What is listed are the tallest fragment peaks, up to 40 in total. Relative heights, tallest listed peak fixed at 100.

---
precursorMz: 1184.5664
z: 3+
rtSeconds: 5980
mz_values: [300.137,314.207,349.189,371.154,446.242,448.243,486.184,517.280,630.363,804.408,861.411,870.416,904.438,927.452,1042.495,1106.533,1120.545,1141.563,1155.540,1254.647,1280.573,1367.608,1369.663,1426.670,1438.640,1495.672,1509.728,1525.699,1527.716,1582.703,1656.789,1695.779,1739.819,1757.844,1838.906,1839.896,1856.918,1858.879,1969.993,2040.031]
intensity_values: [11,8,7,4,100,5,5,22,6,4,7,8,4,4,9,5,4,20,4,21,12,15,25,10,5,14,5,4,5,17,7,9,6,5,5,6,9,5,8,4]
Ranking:
#1 TIVFNTNHDVLDGTETVISGASC[Propionamide]TTNC[Carbamidomethyl]LAPMAK (prob. 90%)
Modified residues: propionamide on C23 and carbamidomethylation on C27; Elemental formula: C149H243N41O53S3; Monoisotopic mass: 3550.6742 Da; Bond coverage: 19 of 32; Species: Streptococcus mutans; Residues the ladder does not order: T1-V3, F4-D9, G13-E15, N26-C27, M31-K33
Fragment matches: 349.19 -> y3, 446.24 -> y4, 517.28 -> y5, 630.36 -> y6, 904.44 -> y8, 1106.53 -> y10, 1280.57 -> y11, 1367.61 -> y12, 1438.64 -> y13, 1495.67 -> y14, 1582.70 -> y15, 1695.78 -> y16, 314.21 -> b3, 1042.50 -> b9, 1141.56 -> b10, 1254.65 -> b11, 1369.66 -> b12, 1656.79 -> b15, 1757.84 -> b16, 1856.92 -> b17, 1969.99 -> b18, 1509.73 -> b14-H2O, 1739.82 -> b16-H2O, 870.42 -> b16-H2O^2+, 1838.91 -> b17-H2O, 1839.90 -> b17-NH3, 300.14 -> internal APM

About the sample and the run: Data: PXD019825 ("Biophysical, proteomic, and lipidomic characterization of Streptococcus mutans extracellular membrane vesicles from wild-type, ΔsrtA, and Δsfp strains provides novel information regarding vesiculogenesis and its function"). The material is from Streptococcus mutans serotype C. Experimental condition: material: cytoplasmic membrane; medium: Terleckyj defined medium; genotype: sfp deletion. Enzymatic digestion was performed using trypsin. The instrument in this experiment was Q Exactive HF.